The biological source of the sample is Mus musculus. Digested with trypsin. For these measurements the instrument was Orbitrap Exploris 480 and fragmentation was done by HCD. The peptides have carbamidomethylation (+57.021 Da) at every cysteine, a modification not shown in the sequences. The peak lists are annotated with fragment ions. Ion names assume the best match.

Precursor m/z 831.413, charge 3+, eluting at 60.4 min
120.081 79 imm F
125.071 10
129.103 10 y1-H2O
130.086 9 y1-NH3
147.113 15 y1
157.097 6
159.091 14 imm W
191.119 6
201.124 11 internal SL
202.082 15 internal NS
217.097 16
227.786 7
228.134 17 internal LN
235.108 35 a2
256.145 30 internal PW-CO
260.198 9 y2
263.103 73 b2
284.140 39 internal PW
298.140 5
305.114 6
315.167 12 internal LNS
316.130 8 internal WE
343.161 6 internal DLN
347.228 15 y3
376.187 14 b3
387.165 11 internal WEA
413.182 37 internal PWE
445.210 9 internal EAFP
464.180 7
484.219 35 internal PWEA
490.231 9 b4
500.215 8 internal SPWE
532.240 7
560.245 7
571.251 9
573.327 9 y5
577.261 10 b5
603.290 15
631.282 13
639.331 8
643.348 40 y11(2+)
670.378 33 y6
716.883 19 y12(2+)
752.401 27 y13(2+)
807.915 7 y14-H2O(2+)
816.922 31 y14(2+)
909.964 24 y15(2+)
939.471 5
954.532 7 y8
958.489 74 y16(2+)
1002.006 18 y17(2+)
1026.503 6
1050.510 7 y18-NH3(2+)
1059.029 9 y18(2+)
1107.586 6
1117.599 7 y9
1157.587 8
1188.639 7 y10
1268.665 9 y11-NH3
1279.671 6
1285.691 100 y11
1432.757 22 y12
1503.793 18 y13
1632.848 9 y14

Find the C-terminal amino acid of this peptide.
K = lysine.

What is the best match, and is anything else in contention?
FDLNSPWEAFPAYRQPPESLK, probability 99%